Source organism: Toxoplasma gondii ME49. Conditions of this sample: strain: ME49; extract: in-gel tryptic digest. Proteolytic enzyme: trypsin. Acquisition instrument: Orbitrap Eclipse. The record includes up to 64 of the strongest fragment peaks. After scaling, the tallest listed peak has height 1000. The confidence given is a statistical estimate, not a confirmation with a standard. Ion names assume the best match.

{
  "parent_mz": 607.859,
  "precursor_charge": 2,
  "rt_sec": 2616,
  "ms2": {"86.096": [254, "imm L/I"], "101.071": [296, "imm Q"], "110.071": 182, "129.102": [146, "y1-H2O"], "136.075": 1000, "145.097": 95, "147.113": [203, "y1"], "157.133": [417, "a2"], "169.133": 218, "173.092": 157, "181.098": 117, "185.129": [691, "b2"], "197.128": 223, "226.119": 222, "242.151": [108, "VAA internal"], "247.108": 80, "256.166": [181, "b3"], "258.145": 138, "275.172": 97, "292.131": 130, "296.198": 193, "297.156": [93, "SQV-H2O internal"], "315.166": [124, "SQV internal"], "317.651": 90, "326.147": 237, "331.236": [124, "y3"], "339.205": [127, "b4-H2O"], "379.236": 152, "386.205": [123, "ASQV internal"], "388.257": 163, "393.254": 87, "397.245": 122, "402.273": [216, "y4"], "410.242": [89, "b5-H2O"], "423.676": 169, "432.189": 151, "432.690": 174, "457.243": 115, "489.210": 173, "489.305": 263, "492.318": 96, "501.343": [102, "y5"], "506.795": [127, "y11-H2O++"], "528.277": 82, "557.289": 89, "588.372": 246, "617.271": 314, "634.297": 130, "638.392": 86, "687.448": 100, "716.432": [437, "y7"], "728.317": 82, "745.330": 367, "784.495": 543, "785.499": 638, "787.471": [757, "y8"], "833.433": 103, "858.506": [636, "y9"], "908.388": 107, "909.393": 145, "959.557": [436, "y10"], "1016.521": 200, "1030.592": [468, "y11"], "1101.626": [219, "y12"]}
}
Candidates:
* LAATAASQVAAIK 0.99
PTMs: none; Formula: C53H95N15O17; Calculated mass: 1213.7030 Da; Protein match: SWI2/SNF2 Brahma-like putative (TGME49_320300, A0A125YUI6); Location: 506-518; Precursor neutral mass: 1213.703 Da; Order not fixed by the main ion series: S7-Q8, A11-I12